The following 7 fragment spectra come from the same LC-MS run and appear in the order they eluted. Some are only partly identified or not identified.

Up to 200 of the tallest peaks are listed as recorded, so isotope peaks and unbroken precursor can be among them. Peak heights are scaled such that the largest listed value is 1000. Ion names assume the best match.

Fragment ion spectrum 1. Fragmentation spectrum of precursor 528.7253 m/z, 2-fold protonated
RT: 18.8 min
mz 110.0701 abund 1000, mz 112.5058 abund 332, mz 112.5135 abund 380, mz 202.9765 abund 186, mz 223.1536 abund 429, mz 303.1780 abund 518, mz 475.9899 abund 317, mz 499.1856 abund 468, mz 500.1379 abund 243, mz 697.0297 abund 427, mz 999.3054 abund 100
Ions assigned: nothing assigned
Candidates: no peptide assigned

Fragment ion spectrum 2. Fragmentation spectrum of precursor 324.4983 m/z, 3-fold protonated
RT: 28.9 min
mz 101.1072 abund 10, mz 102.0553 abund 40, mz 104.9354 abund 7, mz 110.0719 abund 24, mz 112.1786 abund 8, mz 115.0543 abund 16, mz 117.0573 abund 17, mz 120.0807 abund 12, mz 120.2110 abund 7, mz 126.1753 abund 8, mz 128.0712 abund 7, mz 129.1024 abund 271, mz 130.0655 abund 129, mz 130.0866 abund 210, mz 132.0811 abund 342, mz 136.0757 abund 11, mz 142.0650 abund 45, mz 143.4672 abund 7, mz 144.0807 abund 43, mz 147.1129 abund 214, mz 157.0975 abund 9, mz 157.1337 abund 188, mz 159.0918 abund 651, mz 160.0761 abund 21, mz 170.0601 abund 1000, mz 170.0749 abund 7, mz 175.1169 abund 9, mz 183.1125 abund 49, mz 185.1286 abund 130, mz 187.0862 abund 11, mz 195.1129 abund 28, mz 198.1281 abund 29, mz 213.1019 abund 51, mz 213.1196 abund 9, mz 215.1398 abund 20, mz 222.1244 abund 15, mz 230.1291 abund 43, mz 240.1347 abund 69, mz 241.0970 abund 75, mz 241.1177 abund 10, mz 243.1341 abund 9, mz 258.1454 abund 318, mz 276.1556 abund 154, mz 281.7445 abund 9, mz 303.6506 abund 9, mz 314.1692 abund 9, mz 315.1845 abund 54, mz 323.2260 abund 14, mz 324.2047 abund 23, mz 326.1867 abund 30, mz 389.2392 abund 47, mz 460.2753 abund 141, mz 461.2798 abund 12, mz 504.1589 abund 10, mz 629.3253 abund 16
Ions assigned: nothing assigned
Candidates: no confident match

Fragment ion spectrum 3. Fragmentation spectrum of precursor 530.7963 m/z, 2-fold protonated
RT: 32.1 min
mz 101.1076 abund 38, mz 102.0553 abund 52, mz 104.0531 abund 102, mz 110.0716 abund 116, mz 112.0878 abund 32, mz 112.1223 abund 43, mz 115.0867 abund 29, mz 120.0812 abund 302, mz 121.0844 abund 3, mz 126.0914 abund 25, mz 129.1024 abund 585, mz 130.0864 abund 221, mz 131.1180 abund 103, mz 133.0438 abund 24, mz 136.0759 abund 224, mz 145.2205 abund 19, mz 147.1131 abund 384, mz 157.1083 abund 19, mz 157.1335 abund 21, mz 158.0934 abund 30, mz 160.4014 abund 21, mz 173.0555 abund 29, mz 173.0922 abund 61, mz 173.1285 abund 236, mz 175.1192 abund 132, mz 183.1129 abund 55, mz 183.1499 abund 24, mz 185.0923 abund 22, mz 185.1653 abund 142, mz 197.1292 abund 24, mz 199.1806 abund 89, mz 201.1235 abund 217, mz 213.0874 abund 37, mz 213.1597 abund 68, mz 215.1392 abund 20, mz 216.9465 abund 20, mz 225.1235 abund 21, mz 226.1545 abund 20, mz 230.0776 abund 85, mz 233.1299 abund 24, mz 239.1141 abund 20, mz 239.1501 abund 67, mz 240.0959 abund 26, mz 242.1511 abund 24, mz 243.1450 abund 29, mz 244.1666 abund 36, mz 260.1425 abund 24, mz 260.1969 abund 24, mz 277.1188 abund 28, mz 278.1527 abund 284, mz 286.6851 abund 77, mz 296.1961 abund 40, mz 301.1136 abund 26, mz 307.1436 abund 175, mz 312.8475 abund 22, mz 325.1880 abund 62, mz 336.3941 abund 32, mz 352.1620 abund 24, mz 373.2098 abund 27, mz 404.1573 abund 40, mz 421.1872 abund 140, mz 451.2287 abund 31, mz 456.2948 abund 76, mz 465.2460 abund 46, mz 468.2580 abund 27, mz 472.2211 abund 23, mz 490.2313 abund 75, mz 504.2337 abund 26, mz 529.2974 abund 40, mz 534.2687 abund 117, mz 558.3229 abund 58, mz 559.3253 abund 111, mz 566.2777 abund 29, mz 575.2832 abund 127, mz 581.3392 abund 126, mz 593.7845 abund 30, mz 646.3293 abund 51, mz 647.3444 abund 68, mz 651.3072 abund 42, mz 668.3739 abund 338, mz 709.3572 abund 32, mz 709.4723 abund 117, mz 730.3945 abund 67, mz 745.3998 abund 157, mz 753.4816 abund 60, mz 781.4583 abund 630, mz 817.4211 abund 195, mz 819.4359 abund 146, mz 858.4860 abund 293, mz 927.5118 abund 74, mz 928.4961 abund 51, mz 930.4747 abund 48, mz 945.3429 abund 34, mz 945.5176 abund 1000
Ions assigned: 101.11 is imm(K); 129.10 is y1-H2O; 130.09 is y1-NH3; 133.04 is imm(C(cam)); 147.11 is y1; 225.12 is b2-NH3; 242.15 is b2; 307.14 is y2; 325.19 is b3-H2O; 404.16 is y3-NH3; 421.19 is y3; 465.25 is y8-H2O^2+; 534.27 is y4; 647.34 is y5; 819.44 is y7; 930.47 is y8-NH3
Candidates:
1. IQTALLNC[Carbamidomethyl]K	0.95
Bond coverage: 6 of 8 | Protein: Lipoprotein (TPE_0281, S5ZJQ0)
Probable co-eluting peptide: ISLVRPDMK [z=2] - 201.12 is b2; 278.15 is y2; 490.23 is y4; 745.40 is y6; 781.46 is b7; 858.49 is y7; 945.52 is y8

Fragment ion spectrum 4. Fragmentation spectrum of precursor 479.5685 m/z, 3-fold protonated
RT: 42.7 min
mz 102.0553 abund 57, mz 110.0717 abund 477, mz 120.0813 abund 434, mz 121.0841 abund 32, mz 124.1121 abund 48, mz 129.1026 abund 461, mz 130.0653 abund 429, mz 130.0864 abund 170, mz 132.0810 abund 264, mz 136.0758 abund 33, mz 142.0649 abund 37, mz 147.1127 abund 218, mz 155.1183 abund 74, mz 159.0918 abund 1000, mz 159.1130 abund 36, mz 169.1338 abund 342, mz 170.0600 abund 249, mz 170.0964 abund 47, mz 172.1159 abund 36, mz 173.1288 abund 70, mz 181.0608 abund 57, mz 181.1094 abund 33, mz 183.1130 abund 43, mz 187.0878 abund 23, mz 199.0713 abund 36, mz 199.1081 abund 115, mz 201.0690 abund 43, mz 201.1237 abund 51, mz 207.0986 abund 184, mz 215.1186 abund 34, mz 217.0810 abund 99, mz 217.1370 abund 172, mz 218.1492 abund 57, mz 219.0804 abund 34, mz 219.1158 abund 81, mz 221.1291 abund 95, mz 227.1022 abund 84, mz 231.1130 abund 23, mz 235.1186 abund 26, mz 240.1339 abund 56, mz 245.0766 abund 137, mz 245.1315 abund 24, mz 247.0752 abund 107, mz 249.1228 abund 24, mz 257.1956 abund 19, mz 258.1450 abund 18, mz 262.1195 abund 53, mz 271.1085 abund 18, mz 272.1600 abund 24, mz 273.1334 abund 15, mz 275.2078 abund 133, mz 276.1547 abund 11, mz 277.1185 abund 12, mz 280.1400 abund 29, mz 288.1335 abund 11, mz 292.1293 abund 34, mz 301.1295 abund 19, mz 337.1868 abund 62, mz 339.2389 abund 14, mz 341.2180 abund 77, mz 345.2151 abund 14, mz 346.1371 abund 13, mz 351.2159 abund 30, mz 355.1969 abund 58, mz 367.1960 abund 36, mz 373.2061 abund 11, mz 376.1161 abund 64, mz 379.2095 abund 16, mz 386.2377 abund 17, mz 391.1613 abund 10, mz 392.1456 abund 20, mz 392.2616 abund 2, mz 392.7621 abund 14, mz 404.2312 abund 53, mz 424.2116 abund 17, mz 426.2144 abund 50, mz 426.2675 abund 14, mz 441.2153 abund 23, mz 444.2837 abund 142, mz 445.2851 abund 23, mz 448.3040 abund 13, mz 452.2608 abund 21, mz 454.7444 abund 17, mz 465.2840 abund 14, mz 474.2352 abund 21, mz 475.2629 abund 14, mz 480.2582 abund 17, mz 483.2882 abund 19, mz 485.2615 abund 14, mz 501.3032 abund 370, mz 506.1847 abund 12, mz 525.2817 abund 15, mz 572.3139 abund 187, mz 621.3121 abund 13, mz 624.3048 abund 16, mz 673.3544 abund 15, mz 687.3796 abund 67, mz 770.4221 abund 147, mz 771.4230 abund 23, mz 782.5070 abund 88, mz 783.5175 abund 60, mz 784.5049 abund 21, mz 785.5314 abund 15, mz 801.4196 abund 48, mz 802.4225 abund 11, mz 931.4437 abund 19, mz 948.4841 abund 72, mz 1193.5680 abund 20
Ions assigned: 102.06 is imm(E); 120.08 is imm(F); 121.08 is imm(F) iso1; 129.10 is y1-H2O; 130.09 is y1-NH3; 147.11 is y1; 159.09 is imm(W); 217.14 is a2; 245.13 is b2; 257.20 is y2-H2O; 275.21 is y2; 337.19 is internal-PEK-H2O; 355.20 is internal-PEK; 376.12 is internal-MDE; 386.24 is y3-H2O; 391.16 is internal-EFN; 392.15 is internal-DEF; 483.29 is y4-H2O; 501.30 is y4; 506.18 is internal-DEFN; 687.38 is y5; 801.42 is y6; 802.42 is y6 iso1; 948.48 is y7
Candidates:
1. IMDEFNWPEKK	0.98
Bond coverage: 7 of 10 | Protein: Transport-associated protein (TPE_2365, S6A925)

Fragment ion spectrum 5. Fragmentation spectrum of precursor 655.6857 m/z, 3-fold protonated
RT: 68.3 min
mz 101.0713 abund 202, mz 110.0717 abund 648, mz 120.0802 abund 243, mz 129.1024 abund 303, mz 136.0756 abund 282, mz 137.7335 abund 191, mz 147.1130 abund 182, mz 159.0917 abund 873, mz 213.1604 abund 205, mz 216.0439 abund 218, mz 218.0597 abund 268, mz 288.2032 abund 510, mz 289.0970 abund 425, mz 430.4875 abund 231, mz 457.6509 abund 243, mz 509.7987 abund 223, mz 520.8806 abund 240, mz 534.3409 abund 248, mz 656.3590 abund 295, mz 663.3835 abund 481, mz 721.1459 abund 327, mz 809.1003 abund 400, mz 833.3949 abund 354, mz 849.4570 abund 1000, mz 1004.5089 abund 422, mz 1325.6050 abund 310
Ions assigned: 101.07 is imm(Q); 110.07 is imm(H); 159.09 is imm(W); 213.16 is internal-VL; 288.20 is y2; 534.34 is b5; 663.38 is b6; 833.39 is y7; 849.46 is b7
Candidates:
1. HVLAIEWLVAAQAC[Carbamidomethyl]DLR	0.85
Bond coverage: 5 of 16 | Protein: Histidine ammonia-lyase (hutH, S6A4L1)

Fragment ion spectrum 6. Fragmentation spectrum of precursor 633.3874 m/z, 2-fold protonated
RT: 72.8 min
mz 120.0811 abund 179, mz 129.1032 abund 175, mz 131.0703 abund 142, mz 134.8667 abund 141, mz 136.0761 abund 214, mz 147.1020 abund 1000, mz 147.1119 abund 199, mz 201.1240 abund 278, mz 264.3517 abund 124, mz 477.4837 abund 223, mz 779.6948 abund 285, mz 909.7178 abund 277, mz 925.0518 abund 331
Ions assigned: nothing assigned
Candidates: none found

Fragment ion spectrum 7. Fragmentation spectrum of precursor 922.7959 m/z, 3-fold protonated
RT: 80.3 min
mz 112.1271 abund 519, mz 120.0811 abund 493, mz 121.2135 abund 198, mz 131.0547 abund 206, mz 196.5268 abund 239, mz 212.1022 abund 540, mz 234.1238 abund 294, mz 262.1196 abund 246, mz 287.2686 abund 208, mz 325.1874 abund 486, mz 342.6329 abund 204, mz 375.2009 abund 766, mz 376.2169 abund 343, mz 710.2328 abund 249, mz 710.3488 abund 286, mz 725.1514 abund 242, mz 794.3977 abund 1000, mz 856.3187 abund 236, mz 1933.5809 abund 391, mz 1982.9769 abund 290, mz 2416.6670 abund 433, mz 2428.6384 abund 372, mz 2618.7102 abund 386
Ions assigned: 120.08 is imm(F); 234.12 is a2; 262.12 is b2; 325.19 is internal-IPN; 375.20 is b3; 376.22 is y4; 794.40 is y8
Candidates:
1. NFLYSLDYSGDIPNLIFPGTYTAGK	0.60

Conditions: Sample conditions: organism: Treponema pedis; material: cell pellet. The proteins underwent trypsin digestion. These spectra were measured on Q Exactive.